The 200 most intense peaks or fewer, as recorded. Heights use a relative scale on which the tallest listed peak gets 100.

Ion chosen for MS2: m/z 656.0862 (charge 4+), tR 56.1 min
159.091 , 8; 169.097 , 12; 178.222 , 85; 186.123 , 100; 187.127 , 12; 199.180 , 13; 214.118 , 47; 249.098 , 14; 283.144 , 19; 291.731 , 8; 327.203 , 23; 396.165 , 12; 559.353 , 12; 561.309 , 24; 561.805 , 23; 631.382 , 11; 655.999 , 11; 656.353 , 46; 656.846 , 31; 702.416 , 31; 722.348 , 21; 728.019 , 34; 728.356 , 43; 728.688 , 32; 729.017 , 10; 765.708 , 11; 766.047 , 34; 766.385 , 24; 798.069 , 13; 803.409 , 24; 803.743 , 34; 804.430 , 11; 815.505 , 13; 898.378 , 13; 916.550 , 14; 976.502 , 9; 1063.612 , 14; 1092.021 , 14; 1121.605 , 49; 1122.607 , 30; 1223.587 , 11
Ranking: {"NVIIWGNHSSTQYPDVNHAK(gg)VK": "60%", "another sequence or form": "40%"}
Observed mass: 2620.316 Da
Fragment annotation: 159.091 imm. W | 186.123 a2 | 187.127 a2 M+1 | 214.118 b2 | 327.203 b3 | 396.165 internal GNHS | 559.353 y4 | 561.309 y9(2+) | 561.805 y9(2+) M+1 | 728.019 y18(3+) | 728.356 y18(3+) M+1 | 728.688 y18(3+) M+2 | 729.017 y18(3+) M+3 | 765.708 y19(3+) | 803.409 y20(3+) | 803.743 y20(3+) M+1 | 1121.605 y9 | 1122.607 y9 M+1

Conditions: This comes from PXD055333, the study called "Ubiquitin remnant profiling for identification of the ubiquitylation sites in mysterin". Sample source (organism): Homo sapiens. Experimental condition: strain: HEK293T; material: cells; genotype: mysterin RING finger and ATPase mutant (H4014N/K2426A/K2775A) overexpression; extract: K-ε-GG ubiquitin remnant peptide enrichment. Enzyme used for proteolysis: trypsin. Run on Orbitrap Fusion Lumos, fragmented with HCD.